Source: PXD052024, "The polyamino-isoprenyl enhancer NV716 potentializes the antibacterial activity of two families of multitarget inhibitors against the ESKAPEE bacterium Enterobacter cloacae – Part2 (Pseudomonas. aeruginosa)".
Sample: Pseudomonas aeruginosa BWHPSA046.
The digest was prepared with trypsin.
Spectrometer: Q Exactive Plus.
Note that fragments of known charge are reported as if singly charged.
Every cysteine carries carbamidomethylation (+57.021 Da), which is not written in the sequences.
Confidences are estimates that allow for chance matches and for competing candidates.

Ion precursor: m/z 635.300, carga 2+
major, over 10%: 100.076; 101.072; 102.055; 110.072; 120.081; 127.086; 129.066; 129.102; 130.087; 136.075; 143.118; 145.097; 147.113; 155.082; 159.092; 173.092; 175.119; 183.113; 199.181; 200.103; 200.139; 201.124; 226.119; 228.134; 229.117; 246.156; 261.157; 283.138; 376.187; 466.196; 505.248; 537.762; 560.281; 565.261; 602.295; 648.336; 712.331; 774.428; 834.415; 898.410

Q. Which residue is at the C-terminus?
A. The residue is lysine (K).

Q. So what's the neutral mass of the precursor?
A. In daltons, 1268.585, from (m/z − 1.00728) × 2.

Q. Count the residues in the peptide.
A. 11 residues long.

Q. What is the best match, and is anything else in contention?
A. ATAQWFVGM(ox)DK
Match probability: 99%

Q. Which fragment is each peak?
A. y7 898.410; y6 712.331; F immonium 120.081; y1-H2O 129.102; Q immonium 101.072; y4 466.196; b2-H2O 155.082; b2 173.092; b3-H2O 226.119; y7-CH4SO 834.415; W immonium 159.092; y1 147.113; a2 145.097; y5 2+ 283.138; y5 565.261; y6-CH4SO 648.336; y1-NH3 130.087

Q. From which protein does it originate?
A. Isoleucine--tRNA ligase (ileS, Q9HVM4), residues 415 to 425.

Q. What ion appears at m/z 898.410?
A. Assignment for m/z 898.410: y7, i.e. the last 7 residues (WFVGMDK), charge 1+.

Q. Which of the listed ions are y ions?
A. y1, y4, y5, y6 and y7.

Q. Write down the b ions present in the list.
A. b2.